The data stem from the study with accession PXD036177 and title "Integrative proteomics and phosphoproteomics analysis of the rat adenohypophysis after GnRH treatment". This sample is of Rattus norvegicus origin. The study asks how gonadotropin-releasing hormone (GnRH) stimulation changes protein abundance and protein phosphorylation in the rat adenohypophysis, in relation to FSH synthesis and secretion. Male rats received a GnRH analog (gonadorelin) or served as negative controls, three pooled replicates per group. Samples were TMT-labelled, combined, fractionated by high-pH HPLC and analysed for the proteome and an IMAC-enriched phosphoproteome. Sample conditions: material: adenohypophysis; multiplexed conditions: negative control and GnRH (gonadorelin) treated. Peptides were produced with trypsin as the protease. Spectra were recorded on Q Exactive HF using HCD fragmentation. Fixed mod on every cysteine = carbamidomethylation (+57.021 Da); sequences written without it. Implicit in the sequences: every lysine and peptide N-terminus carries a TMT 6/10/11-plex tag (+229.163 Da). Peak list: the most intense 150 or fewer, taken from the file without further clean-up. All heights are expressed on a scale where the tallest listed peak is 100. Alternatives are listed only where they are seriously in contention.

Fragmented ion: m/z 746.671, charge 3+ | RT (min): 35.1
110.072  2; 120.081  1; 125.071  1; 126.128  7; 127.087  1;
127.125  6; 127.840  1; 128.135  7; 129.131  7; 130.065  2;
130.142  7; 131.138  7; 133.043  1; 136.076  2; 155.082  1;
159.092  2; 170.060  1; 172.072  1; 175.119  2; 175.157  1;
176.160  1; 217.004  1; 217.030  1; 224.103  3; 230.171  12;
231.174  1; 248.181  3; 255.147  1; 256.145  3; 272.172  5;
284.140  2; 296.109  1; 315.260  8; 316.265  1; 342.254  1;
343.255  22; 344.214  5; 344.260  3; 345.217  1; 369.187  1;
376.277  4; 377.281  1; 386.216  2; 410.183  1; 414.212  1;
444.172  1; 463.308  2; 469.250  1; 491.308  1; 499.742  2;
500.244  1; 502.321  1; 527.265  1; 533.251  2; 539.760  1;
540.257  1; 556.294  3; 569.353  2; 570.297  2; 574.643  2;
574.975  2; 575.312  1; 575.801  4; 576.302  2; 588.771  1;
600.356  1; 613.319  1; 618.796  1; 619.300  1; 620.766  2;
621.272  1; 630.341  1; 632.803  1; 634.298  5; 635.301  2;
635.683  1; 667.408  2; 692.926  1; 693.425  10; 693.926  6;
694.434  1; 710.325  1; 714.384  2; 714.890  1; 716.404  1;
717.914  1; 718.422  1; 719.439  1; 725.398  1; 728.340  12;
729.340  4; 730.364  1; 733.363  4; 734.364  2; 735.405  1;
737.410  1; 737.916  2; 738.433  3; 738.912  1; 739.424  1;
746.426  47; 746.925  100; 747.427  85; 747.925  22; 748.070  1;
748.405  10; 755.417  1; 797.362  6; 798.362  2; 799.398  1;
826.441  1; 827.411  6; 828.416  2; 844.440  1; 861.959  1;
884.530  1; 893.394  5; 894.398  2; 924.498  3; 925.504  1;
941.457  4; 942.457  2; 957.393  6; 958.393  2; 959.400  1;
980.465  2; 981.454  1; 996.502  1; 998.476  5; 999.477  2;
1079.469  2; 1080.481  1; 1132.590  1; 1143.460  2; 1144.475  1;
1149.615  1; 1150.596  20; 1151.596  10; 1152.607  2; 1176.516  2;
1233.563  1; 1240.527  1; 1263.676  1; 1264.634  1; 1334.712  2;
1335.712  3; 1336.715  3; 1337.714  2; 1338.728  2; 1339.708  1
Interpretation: NPDGDVNGPWCYTM(ox)NPR - almost certain
Mods: oxidation on M14
Chemical formula: C92[13C]4H141N26[15N]O31S2
Backbone bonds with an ion: 14 of 16
Protein's organism: Rattus norvegicus
Measured neutral mass: 2236.991 Da
Stretches of unproven order: P2-D3, P9-W10
Explained peaks:
  126.128 reporter ion
  127.125 reporter ion
  128.135 reporter ion
  129.131 reporter ion
  130.142 reporter ion
  131.138 reporter ion
  133.043 immonium C(cam)
  136.076 immonium Y
  159.092 immonium W
  175.119 y1
  230.171 cleaved tag
  231.174 cleaved tag M+1
  255.147 y2-NH3
  272.172 y2
  344.214 b1
  345.217 b1 M+1
  369.187 y3-NH3
  386.216 y3
  444.172 internal PWC
  469.250 y4-CH4SO
  533.251 y4
  556.294 b3
  570.297 y5-CH4SO
  588.771 y9-CH4SO^2
  613.319 b4
  620.766 y9^2
  621.272 y9^2 M+1
  634.298 y5
  635.301 y5 M+1
  710.325 b5-H2O
  728.340 b5
  729.340 b5 M+1
  733.363 y6-CH4SO
  734.364 y6-CH4SO M+1
  797.362 y6
  798.362 y6 M+1
  827.411 b6
  828.416 b6 M+1
  893.394 y7-CH4SO
  894.398 y7-CH4SO M+1
  941.457 b7
  942.457 b7 M+1
  957.393 y7
  958.393 y7 M+1
  959.400 y7 M+2
  980.465 b8-H2O
  981.454 b8-NH3
  998.476 b8
  999.477 b8 M+1
  1079.469 y8-CH4SO
  1080.481 y8-CH4SO M+1
  1240.527 y9